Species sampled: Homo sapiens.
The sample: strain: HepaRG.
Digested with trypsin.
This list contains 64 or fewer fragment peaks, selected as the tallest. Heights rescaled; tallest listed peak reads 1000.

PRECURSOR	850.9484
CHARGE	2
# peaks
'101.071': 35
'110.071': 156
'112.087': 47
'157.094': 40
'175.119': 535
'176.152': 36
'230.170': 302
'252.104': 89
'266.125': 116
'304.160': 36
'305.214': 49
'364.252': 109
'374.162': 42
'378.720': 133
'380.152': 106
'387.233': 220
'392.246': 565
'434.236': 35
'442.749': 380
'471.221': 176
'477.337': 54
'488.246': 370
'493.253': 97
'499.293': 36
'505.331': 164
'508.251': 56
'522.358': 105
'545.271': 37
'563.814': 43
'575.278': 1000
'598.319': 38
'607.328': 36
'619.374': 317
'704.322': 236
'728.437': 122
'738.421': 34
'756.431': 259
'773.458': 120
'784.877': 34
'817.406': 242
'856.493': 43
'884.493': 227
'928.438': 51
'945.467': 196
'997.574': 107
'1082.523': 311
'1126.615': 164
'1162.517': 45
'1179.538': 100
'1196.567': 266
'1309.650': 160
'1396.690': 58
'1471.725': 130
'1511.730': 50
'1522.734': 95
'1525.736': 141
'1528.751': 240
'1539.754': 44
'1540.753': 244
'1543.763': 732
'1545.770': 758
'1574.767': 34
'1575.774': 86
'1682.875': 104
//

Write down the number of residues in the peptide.
Its length is 12 residues.

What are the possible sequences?
[TMTpro]-SINHQIESPSER - confident

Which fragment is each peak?
immonium Q (101.07), immonium H (110.07), immonium R-NH3 (112.09), y1+ (175.12), internal HQ (266.13), y2+ (304.16), whole tag (305.21), a1+ (364.25), b1+ (392.25), y4-NH3+ (471.22), a2+ (477.34), y4+ (488.25), internal INHQ (493.25), b6++ (499.29), b2+ (505.33), internal HQIE (508.25), b7++ (563.81), y5+ (575.28), b8-H2O++ (598.32), b8++ (607.33), b3+ (619.37), y6+ (704.32), a4+ (728.44), b4-H2O+ (738.42), b4+ (756.43), y7+ (817.41), a5+ (856.49), b5+ (884.49), y8-NH3+ (928.44), y8+ (945.47), b6+ (997.57), y9+ (1082.52), b7+ (1126.62), y10-NH3+ (1179.54), y10+ (1196.57), y11+ (1309.65)